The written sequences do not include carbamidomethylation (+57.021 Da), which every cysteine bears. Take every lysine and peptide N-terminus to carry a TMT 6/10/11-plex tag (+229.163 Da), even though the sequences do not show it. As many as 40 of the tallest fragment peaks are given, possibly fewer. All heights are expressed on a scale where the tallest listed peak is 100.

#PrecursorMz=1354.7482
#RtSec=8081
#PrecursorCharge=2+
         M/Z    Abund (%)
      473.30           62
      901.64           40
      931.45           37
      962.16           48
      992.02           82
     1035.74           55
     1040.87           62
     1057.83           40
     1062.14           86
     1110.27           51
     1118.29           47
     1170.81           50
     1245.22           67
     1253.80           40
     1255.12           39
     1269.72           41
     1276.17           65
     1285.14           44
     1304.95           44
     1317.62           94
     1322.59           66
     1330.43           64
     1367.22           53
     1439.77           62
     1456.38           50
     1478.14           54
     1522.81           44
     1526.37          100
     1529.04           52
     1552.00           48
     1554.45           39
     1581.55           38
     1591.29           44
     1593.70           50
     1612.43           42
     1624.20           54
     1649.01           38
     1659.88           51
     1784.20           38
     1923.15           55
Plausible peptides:
1. FSMPGFKGEGPDVDVTLPK | good
PTMs: only the fixed ones
Formula: C116[13C]12H201N24[15N]3O34S
Calculated mass: 2707.4864 Da
Explained intensity: 25%
Cleavages seen: 8 of 18
From protein: Neuroblast differentiation-associated protein AHNAK (AHNAK, Q09666)
Species: Homo sapiens
Residues the ladder does not order: F1-M3, P4-K7, G8-E9, G10-P11, D12-V13, V15-T16, P18-K19
Peak assignments: {"y2": 473.30, "y6": 901.64, "b14²⁺": 962.16, "y16²⁺": 1057.83, "b16²⁺": 1062.14, "b7": 1253.80, "y10": 1269.72, "b9": 1439.77, "b11": 1593.70, "b14": 1923.15}

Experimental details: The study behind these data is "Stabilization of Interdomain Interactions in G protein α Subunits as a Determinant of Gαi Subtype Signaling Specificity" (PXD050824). Sample: Homo sapiens. Proteins were proteolysed with trypsin. Fragment spectra were generated by CID and measured on Orbitrap Fusion. Fragment m/z values are accurate only to about 0.5.